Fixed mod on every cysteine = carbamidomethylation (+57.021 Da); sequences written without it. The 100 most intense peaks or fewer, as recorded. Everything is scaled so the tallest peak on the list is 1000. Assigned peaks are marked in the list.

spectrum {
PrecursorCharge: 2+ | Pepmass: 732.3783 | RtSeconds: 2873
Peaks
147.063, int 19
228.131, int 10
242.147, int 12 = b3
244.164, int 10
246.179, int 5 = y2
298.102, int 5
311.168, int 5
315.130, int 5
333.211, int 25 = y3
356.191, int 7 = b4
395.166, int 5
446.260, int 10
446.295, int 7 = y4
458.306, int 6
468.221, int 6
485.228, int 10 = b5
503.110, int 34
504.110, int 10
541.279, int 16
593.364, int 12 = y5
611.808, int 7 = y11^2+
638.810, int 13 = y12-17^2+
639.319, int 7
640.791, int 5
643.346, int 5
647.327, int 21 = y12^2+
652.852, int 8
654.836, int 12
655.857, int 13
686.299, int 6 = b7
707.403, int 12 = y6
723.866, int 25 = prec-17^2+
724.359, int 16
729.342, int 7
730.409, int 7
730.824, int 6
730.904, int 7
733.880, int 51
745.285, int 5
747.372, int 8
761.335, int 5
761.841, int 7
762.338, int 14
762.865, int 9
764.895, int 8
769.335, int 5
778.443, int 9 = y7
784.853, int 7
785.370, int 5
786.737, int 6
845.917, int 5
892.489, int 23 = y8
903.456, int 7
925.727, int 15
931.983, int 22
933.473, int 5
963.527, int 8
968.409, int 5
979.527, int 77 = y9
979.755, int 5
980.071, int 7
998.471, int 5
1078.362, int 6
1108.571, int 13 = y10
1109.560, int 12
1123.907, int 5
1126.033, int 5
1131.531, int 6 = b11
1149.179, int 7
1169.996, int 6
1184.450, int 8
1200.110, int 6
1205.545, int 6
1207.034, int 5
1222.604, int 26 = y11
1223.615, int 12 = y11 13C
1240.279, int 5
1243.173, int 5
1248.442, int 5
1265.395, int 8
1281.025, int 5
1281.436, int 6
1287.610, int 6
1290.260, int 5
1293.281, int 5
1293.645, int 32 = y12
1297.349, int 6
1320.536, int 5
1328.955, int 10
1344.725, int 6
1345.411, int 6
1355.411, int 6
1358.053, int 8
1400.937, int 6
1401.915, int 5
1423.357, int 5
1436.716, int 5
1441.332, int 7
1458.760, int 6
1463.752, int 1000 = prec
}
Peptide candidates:
  AVANESNANFISVK: 99%
Modified residues: none
Formula: C63H102N18O22
Theoretical neutral mass: 1462.7416 Da
Precursor error: +0.3 ppm
Backbone bonds with an ion: 11 of 13
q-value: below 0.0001
Protein match: CDC48 family ATPase of the AAA+ class (CPM_1373, A0A1N5VHI1)
Protein positions: 522-535
Species: Cuniculiplasma divulgatum
Precursor neutral mass: 1462.742 Da
Order not fixed by the main ion series: A1-V2, V13-K14

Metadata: The sample was taken from Cuniculiplasma divulgatum. Cells bead-beaten in ammonium bicarbonate with protease inhibitors; RapiGest denaturation, DTT/iodoacetamide, overnight trypsin digestion; glycophosphorylase B standard spiked; nanoACQUITY UPLC with SYNAPT G2-Si label-free quantification. Experimental condition: strain: S5 (JCM 30642T); material: cells; medium: modified DSMZ medium 88. Peptides were produced with trypsin as the protease.